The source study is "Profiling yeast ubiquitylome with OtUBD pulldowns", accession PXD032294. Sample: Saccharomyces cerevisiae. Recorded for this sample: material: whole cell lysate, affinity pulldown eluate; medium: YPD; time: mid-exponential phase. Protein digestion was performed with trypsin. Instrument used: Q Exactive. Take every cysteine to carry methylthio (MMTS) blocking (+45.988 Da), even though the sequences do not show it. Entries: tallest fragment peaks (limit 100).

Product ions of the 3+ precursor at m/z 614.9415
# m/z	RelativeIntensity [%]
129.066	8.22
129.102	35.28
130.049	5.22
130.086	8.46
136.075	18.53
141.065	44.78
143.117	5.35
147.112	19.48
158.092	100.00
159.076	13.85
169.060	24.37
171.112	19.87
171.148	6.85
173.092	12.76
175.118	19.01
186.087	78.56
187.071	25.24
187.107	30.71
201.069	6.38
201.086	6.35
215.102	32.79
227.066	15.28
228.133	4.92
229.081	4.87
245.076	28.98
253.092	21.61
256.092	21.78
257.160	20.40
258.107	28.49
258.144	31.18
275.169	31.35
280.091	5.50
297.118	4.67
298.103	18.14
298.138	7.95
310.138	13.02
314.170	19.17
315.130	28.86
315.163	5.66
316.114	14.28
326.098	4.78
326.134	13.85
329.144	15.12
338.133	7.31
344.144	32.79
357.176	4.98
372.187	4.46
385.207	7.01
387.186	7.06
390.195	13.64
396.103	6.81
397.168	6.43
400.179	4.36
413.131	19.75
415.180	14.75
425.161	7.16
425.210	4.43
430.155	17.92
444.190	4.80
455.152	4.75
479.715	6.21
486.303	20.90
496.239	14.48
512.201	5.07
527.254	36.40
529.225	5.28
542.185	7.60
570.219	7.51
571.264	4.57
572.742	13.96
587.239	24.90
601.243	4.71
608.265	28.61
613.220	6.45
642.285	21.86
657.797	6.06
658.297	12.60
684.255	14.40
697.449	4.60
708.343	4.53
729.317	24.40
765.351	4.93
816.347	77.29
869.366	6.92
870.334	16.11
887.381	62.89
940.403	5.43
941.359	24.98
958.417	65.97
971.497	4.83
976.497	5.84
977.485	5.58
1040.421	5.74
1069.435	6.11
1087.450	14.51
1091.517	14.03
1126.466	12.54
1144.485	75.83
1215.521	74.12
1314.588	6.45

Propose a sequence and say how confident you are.
NAEDVVAGEAASSDHDQK
Confidence in the match: very high

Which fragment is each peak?
158.092 = a2 | 186.087 = b2 | 816.347 = y7 | 1144.485 = y11 | 1215.521 = y12 | 958.417 = y9 | 887.381 = y8 | 141.065 = int. AS-H2O | 527.254 = y4 | 129.102 = y1-H2O | 215.102 = int. DV | 344.144 = int. EDV | 275.169 = y2 | 258.144 = y2-NH3 | 187.107 = int. DV-CO | 245.076 = int. ED | 315.130 = b3 | 608.265 = y12^2+ | 258.107 = int. AGE | 187.071 = int. GE | 729.317 = y6 | 169.060 = b2-NH3 | 642.285 = y5 | 253.092 = int. DH | 257.160 = y2-H2O | 171.112 = int. VA | 413.131 = b4-NH3 | 147.112 = y1 | 314.170 = int. DVV | 298.103 = b3-NH3 | 430.155 = b4 | 227.066 = int. ED-H2O | 329.144 = int. AGEA | 415.180 = int. AEDV | 1087.450 = y10 | 316.114 = int. AED | 572.742 = y11^2+ | 159.076 = int. AS | 326.134 = int. EDV-H2O | 390.195 = y3 | 173.092 = int. AE-CO | 1126.466 = y11-H2O | 130.086 = y1-NH3 | 129.066 = int. AG | 385.207 = int. DVVA | 869.366 = y8-H2O | 1314.588 = y13 | 201.086 = int. AE | 479.715 = y9^2+ | 1069.435 = y10-H2O | 657.797 = y13^2+ | 940.403 = y9-H2O | 143.117 = int. VA-CO | 529.225 = b5 | 512.201 = b5-NH3 | 357.176 = int. VAGE | 228.133 = int. VAG | 444.190 = y8^2+ | 455.152 = int. SDHD | 297.118 = b3-H2O | 372.187 = y3-H2O

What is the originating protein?
Uncharacterized helicase-like protein YBL111C (YBL111C, Q3E7Y5), residues 315 to 332; the same sequence is also encoded elsewhere (other genes: 4).

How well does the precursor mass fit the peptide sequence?
Calc. m/z 614.9415, error -0.1 ppm.